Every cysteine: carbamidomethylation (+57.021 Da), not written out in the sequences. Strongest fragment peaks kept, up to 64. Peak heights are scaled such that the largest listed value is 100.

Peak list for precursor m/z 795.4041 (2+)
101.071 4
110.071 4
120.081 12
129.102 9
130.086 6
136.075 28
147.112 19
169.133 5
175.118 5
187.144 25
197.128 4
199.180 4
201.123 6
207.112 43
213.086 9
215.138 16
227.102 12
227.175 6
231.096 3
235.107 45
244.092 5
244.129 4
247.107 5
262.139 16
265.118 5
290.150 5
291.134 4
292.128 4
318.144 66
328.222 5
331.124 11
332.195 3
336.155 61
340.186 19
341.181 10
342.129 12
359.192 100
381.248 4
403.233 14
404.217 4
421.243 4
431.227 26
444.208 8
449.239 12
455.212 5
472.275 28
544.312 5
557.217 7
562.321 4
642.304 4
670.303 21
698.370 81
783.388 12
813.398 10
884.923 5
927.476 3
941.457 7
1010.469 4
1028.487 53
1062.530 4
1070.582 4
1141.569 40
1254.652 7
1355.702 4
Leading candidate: AYTILSQDPELPDK
Estimated probability: 0.99
Formula: C71H112N16O25
Calculated mass: 1588.7985 Da
Error: -3.0 ppm
Bond coverage: 11 of 13
Organism: Homo sapiens
Labelled peaks:
101.071 4 imm. Q
110.071 4 ?
120.081 12 ?
129.102 9 y1-H2O+
130.086 6 y1-NH3+
136.075 28 imm. Y
147.112 19 y1+
169.133 5 ?
175.118 5 ?
187.144 25 int TI-CO
197.128 4 int TI-H2O
199.180 4 int IL-CO
201.123 6 int LS
207.112 43 a2+
213.086 9 int DP
215.138 16 int TI
227.102 12 int PE
227.175 6 int IL
231.096 3 ?
235.107 45 b2+
244.092 5 int QD
244.129 4 y2-H2O+
247.107 5 int YT-H2O
262.139 16 y2+
265.118 5 int YT
290.150 5 ?
291.134 4 ?
292.128 4 ?
318.144 66 b3-H2O+
328.222 5 int TIL
331.124 11 int SQD
332.195 3 ?
336.155 61 b3+
340.186 19 int PEL
341.181 10 y3-H2O+
342.129 12 int DPE
359.192 100 y3+
381.248 4 ?
403.233 14 ?
404.217 4 ?
421.243 4 a4+
431.227 26 b4-H2O+
444.208 8 int LSQD
449.239 12 b4+
455.212 5 int DPEL
472.275 28 y4+
544.312 5 b5-H2O+
557.217 7 ?
562.321 4 b5+
642.304 4 ?
670.303 21 ?
698.370 81 y6+
783.388 12 ?
813.398 10 y7+
884.923 5 ?
927.476 3 ?
941.457 7 y8+
1010.469 4 y9-H2O+
1028.487 53 y9+
1062.530 4 ?
1070.582 4 ?
1141.569 40 y10+
1254.652 7 y11+
1355.702 4 y12+

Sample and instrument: organism=Homo sapiens. Fragmentation technique: HCD.